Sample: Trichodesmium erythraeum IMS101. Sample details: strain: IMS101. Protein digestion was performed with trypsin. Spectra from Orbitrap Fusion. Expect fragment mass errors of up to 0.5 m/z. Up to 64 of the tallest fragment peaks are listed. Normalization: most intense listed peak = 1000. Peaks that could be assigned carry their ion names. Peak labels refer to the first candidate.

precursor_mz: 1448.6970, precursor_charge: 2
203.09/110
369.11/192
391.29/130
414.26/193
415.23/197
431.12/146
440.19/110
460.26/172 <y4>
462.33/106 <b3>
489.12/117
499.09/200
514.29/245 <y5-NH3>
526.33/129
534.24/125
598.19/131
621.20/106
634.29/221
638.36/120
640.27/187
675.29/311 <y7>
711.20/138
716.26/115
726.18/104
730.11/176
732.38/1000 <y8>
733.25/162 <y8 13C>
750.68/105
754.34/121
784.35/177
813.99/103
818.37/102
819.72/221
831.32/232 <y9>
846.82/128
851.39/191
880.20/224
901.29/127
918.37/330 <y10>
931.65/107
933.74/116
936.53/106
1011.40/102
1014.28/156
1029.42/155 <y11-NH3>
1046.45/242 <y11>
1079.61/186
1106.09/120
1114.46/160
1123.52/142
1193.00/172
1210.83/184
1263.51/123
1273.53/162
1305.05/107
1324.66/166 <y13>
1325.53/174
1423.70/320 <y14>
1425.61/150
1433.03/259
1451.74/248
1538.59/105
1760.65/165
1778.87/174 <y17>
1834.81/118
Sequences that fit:
- WFQDLGNSGLNLQVDYQSVGSGAGVER (prob. 0.90)
Elemental formula: C126H190N36O43
Precursor mass error: +0.2 ppm
Matched intensity: 32%
Cleavages seen: 10 of 26
Source protein: Phosphate-binding protein (Tery_3537, Q10YQ0)
Protein positions: 56-82
Precursor neutral mass: 2895.379 Da